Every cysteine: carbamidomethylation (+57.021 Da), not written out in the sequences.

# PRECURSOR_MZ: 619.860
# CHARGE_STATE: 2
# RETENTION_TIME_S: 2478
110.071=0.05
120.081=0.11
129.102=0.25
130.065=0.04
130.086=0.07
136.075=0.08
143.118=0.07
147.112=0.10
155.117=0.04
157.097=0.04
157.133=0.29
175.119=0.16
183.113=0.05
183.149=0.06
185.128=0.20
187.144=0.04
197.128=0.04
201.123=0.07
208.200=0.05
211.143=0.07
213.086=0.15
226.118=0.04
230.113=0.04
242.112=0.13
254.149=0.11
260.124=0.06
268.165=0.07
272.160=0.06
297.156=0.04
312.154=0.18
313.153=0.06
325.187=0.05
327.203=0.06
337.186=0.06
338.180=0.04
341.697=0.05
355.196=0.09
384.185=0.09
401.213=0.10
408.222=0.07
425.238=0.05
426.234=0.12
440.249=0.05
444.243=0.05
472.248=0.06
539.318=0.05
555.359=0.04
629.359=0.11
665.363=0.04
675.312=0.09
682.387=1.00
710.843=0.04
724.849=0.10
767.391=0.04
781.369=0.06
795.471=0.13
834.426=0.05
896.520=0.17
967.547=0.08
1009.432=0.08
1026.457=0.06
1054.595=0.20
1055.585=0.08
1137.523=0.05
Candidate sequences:
#1 ALSATLPLAPER (very high)
Modified residues: none; Bonds covered: 8 of 11; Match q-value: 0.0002; Stretches of unproven order: A1-L2, P7-L8, P10-E11
Fragment matches: a2 at 157.133 | y1 at 175.119 | internal-LS-H2O at 183.113 | internal-LP-CO at 183.149 | b2 at 185.128 | internal-LS at 201.123 | internal-LP at 211.143 | internal-SAT-H2O at 242.112 | b3-H2O at 254.149 | internal-SAT at 260.124 | b3 at 272.160 | b4-H2O at 325.187 | y6^2+ at 341.697 | y3-NH3 at 384.185 | y3 at 401.213 | b5-H2O at 426.234 | y8-NH3^2+ at 440.249 | b5 at 444.243 | y4 at 472.248 | b6-H2O at 539.318 | y6-NH3 at 665.363 | y6 at 682.387 | y7 at 795.471 | y8 at 896.520 | y9 at 967.547 | y10 at 1054.595

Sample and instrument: Proteolytic enzyme: trypsin. Tandem mass spectra were obtained on Q Exactive by means of HCD fragmentation.